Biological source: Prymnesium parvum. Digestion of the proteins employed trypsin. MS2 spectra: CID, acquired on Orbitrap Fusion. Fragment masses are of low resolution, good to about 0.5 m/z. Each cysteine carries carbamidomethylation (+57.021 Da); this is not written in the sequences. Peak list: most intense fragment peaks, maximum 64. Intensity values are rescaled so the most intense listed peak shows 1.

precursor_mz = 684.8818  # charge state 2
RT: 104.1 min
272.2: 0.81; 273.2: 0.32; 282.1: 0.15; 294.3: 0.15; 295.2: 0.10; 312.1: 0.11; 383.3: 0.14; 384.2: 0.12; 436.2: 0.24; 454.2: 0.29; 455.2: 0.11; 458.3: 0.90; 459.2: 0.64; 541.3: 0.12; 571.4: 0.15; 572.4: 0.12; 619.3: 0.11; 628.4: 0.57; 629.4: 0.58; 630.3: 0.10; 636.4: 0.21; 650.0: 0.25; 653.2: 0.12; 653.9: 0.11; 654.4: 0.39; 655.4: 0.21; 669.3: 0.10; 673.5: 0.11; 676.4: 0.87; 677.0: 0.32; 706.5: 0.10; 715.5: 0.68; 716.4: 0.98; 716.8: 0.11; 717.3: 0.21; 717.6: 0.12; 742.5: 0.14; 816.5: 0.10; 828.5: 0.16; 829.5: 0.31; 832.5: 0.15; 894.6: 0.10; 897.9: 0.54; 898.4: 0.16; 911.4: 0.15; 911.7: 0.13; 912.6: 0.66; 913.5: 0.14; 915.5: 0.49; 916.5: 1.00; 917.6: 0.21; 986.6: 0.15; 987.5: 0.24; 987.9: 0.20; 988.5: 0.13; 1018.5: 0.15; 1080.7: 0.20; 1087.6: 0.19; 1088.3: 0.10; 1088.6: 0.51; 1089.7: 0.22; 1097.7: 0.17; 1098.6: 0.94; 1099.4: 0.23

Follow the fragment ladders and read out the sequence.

The precursor sits at m/z 684.8818 with charge 2+, so the neutral mass is 1367.749 Da.

y fragments, read from the C-terminus, starting with one water and one proton (19.018):
y2 272.2: +253.2 = a gap (could be P + R, in either order)
y3 458.3: +186.1 = W
y4 571.4: +113.1 = L/I
y5 628.4: +57.0 = G
y6 715.5: +87.1 = S
y7 828.5: +113.0 = L/I
y8 915.5: +87.0 = S
y9 986.6: +71.1 = A
y10 1087.6: +101.0 = T
The gap from the last y ion to the whole peptide (MH+) is 281.2, which corresponds to a gap, left open

Stepping through the b ions from the N-terminus, beginning from a proton (1.007):
b ion 282.1: +281.1 = a gap, left open
b ion 383.3: +101.2 = T
b ion 454.2: +70.9 = A
b ion 541.3: +87.1 = S
b ion 654.4: +113.1 = L/I
b ion 1097.7: +443.3 = a gap, left open
Delta (MH+ - H2O - last b): 253.0 = a gap (could be P + R, in either order)

Putting the steps together: [gap 281.1]TASLSGLW[gap 253.2]. This is not a full sequence. Leu and Ile weigh the same, so both are written L.

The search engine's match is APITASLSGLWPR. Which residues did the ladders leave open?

Gap 281.1 -> API (281.174)
Gap 253.2 -> PR (253.154)
Calculated mass 1367.756 Da; observed 1367.749 Da.

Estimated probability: 0.99
Peak identities: y2 at 272.2, y3 at 458.3, y4 at 571.4, y5 at 628.4, y6 at 715.5, y7 at 828.5, y8 at 915.5, y9 at 986.6, y10 at 1087.6, b3 at 282.1, b4 at 383.3, b5 at 454.2, b6 at 541.3, b7 at 654.4, b11 at 1097.7, b5-H2O at 436.2, b7-H2O at 636.4, precursor-H2O^2 at 676.4, b5 isotope at 455.2, b7 isotope at 655.4